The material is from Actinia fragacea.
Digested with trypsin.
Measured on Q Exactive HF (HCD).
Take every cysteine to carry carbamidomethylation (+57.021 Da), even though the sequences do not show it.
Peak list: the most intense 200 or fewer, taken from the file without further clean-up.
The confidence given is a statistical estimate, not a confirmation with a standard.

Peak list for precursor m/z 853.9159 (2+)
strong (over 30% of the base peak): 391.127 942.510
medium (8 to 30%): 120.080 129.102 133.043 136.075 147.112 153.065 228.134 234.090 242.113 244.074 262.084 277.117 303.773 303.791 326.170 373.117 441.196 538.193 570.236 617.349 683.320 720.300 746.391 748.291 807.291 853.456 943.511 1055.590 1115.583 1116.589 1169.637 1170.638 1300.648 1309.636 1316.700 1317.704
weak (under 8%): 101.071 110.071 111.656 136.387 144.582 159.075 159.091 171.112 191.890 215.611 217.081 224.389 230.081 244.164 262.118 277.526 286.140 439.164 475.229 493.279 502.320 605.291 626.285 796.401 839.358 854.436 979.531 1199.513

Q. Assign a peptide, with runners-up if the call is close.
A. CTEFNLPVEDELLK (0.99)

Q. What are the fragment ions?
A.
| m/z | ion |
|---|---|
| 942.510 | y8 |
| 391.127 | b3 |
| 373.117 | b3-H2O |
| 943.511 | y8 isotope |
| 1055.590 | y9 |
| 1169.637 | y10 |
| 262.084 | b2 |
| 683.320 | internal PVEDEL |
| 1316.700 | y11 |
| 120.080 | Imm-F |
| 244.074 | b2-H2O |
| 570.236 | internal PVEDE |
| 234.090 | a2 |
| 147.112 | y1 |
| 748.291 | b6-NH3 |
| 228.134 | internal NL |
| 133.043 | a1 |
| 441.196 | internal PVED |
| 277.117 | internal EF |
| 129.102 | y1-H2O |
| 1170.638 | y10 isotope |
| 538.193 | b4 |
| 617.349 | y5 |
| 746.391 | y6 |
| 326.170 | internal PVE |
| 1317.704 | y11 isotope |
| 502.320 | y4 |
| 262.118 | internal FN |

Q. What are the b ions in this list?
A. b2, b3 and b4.

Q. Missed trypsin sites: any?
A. Zero missed sites.

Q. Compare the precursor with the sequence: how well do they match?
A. m/z calculated: 853.9189. Resulting error: -3.5 ppm.